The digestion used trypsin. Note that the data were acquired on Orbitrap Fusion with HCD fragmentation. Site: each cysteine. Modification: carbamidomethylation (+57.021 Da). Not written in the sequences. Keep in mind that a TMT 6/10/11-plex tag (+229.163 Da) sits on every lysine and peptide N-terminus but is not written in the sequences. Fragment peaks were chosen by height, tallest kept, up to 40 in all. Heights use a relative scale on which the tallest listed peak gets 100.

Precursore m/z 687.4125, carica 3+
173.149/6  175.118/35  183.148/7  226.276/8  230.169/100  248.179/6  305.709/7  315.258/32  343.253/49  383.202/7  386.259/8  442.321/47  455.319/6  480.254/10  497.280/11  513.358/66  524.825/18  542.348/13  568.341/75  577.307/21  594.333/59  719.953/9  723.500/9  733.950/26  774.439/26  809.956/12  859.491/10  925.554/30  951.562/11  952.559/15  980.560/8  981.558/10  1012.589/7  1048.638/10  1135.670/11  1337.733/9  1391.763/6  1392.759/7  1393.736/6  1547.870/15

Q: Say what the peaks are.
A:
175.118 y1
497.280 y4
594.333 y5
1048.638 y7
524.825 y7^2+
1135.670 y8
568.341 y8^2+
1337.733 y10
1547.870 y12
774.439 y12^2+
809.956 y13^2+
859.491 y14^2+
343.253 b1
442.321 b2
513.358 b3
723.500 b5
925.554 b7
1012.589 b8
733.950 b10^2+
383.202 y3-NH3
480.254 y4-NH3
577.307 y5-NH3
315.258 a1
455.319 int PK
542.348 int SPK
230.169 intact tag

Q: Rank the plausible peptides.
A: {"IVAPISDSPKPPPQR": "99%"}

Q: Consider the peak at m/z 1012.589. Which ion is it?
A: Peak m/z 1012.589 -> b8: the first 8 residues (IVAPISDS), charge 1+.

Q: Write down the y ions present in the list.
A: y1, y4, y5, y7, y8, y10, y12, y13 and y14.